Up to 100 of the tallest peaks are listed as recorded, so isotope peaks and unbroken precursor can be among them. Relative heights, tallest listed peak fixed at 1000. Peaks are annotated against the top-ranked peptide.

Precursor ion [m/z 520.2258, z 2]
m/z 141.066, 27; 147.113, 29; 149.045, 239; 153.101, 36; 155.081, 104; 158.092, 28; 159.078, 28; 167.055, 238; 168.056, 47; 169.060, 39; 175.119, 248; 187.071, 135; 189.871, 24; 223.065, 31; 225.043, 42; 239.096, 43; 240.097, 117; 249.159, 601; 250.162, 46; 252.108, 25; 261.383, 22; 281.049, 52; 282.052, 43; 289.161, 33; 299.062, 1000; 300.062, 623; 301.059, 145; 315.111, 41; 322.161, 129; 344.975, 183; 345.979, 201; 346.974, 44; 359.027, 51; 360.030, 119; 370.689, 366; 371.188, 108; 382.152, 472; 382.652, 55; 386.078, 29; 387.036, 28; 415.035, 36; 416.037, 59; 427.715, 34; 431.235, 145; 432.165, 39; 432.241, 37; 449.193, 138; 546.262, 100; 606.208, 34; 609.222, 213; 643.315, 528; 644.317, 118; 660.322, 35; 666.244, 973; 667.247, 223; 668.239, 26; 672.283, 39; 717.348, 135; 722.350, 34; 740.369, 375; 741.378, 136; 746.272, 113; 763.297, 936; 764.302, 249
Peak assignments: 175.12 (y1); 289.16 (y2); 449.19 (y3); 609.22 (y4); 666.24 (y5); 763.30 (y6); 382.15 (y6++); 158.09 (y1-NH3); 432.17 (y3-NH3); 746.27 (y6-NH3); 249.16 (a2); 155.08 (int. PG); 315.11 (int. PGC[Carbamidomethyl]); 250.16 (a2 M+1); 382.65 (y6++ M+1); 667.25 (y5 M+1); 764.30 (y6 M+1)
ID: YLPGC[Carbamidomethyl]C[Carbamidomethyl]NR (firm, 99%)
Modifications: carbamidomethylation on C5 and carbamidomethylation on C6 | Precursor mass error: -0.5 ppm | Matched intensity: 42% | Backbone bonds with an ion: 6 of 7 | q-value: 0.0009 | Source protein: Blood group Rh(D) polypeptide (RHD, Q02161) | Position in protein: 311-318 | Observed mass: 1038.437 Da

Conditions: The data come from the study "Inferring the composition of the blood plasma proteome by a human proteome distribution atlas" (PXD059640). The origin of the sample is Homo sapiens. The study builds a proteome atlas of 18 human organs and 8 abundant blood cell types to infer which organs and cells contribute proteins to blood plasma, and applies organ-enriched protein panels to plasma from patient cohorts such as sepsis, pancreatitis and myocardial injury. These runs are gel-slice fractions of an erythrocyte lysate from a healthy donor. The digesting enzyme was trypsin. Instrument: Q Exactive (fragmentation by HCD).